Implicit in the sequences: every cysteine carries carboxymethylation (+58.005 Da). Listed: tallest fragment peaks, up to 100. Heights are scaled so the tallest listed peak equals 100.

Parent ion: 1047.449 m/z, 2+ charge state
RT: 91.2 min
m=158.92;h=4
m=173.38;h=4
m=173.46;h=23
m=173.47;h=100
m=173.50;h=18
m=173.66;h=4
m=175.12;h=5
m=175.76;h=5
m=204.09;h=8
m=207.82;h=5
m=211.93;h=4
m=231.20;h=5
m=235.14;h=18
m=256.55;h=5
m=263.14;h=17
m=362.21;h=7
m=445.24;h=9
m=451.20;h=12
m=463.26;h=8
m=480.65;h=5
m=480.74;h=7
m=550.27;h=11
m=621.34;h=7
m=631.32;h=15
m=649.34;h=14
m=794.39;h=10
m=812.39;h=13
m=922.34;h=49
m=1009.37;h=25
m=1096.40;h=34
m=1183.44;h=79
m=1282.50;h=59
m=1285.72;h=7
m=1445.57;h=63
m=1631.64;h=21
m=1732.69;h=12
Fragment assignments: y1 +R at 175.12; y8 at 922.34; y9 +S at 1009.37; y10 +S at 1096.40; y11 +S at 1183.44; y12 +V at 1282.50; y13 +Y at 1445.57; y14 +W at 1631.64; y15 +T at 1732.69; b2 +YV at 263.14; b3 +V at 362.21; b4 +T at 463.26; b5 +W at 649.34; b6 +Y at 812.39; b4-H2O at 445.24; b5-H2O at 631.32; b6-H2O at 794.39; a2 at 235.14; a5 at 621.34; int(TWY) at 451.20
Sequence: YVVTWYVSSSPCAACADR
Chance of being right: 99%
Lower-ranked matches: none in contention
PTMs: only the fixed ones
Elemental formula: C91H132N22O31S2
Share of listed intensity explained: 69%
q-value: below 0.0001
Order not shown by the fragments: Y1-V2, P11-D17

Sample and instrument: The analysed material came from Sus scrofa. Sample conditions: material: vocal fold; treatment: decellularized. Proteins were cut into peptides with trypsin. Instrument: Orbitrap Fusion.